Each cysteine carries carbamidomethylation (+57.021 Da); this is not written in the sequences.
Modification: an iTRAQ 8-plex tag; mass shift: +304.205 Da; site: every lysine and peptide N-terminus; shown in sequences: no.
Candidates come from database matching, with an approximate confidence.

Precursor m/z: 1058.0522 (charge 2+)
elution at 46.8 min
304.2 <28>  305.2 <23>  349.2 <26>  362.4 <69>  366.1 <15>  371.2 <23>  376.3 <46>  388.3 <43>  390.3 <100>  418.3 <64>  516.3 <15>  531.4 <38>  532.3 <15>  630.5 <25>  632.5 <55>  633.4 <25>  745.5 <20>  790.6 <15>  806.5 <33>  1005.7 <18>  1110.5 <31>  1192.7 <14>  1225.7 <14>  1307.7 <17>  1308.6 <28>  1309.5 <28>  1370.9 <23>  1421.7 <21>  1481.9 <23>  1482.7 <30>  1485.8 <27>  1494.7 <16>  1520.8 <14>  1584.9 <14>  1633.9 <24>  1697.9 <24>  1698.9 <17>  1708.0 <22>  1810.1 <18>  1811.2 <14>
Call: IIVIM[Oxidation]DSYDNDLVER [confident]
Theoretical neutral mass: 2114.0872 Da
Precursor mass error: +1.2 ppm
Share of listed intensity explained: 42%
Precursor neutral mass: 2114.090 Da
Fragment annotation: y2 = 304.2, y4 = 516.3, y6 = 745.5, y9 = 1110.5, y10 = 1225.7, y12 = 1485.8, y13 = 1584.9, y14 = 1697.9, b1 = 418.3, b2 = 531.4, b3 = 630.5, b6 = 1005.7, b9 = 1370.9, a1 = 390.3, b2+i = 532.3, y14+i = 1698.9

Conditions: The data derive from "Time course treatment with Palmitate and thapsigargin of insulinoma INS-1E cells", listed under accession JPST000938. Material from Rattus rattus was analysed. The sample: material: INS-1E insulinoma cells; strain: INS-1E. Digestion was done with trypsin. Instrument used: LTQ Orbitrap Velos. Fragmentation used: CID. Fragment masses are of low resolution, good to about 0.5 m/z.